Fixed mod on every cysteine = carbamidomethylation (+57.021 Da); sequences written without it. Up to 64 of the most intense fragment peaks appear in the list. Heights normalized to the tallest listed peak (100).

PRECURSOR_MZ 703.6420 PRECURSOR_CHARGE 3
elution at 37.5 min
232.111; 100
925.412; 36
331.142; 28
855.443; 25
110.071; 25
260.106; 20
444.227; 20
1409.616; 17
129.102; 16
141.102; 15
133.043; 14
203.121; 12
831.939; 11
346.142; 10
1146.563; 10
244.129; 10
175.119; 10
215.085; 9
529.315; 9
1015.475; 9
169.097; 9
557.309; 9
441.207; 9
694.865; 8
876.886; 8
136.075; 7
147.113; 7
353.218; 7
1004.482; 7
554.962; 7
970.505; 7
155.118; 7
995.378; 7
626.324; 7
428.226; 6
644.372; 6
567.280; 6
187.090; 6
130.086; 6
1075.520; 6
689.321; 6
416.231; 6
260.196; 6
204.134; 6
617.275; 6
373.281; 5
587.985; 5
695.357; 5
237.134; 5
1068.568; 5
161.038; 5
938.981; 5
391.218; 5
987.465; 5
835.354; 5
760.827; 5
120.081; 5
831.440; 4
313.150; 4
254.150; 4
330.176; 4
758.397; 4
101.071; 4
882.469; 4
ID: CVPGSAQPCHCPPGFQGPR - 90%
Molecular formula: C88H133N29O26S3; Error: -4.6 ppm; From protein: Multiple epidermal growth factor-like domains protein 6 (MEGF6, O75095); Taxon: Homo sapiens; Measured neutral mass: 2107.904 Da
Matched peaks: 175.119 [y1]; 758.397 [y7]; 855.443 [y8]; 428.226 [y8 2+]; 1015.475 [y9]; 1409.616 [y12]; 876.886 [y16 2+]; 925.412 [y17 2+]; 617.275 [y17 3+]; 260.106 [b2]; 760.827 [y13-NH3 2+]; 133.043 [a1]; 232.111 [a2]; 254.150 [internal VPG]; 313.150 [internal PGSA]; 441.207 [internal PGSAQ]; 101.071 [imm Q]; 110.071 [imm H]; 120.081 [imm F]

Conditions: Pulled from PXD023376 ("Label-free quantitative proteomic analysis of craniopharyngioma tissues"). Sample organism: Homo sapiens. Conditions of this sample: material: tumor tissue; clinical group: adamantinomatous craniopharyngioma. The digestion used trypsin. The instrument in this experiment was Q Exactive Plus; ions were fragmented by HCD.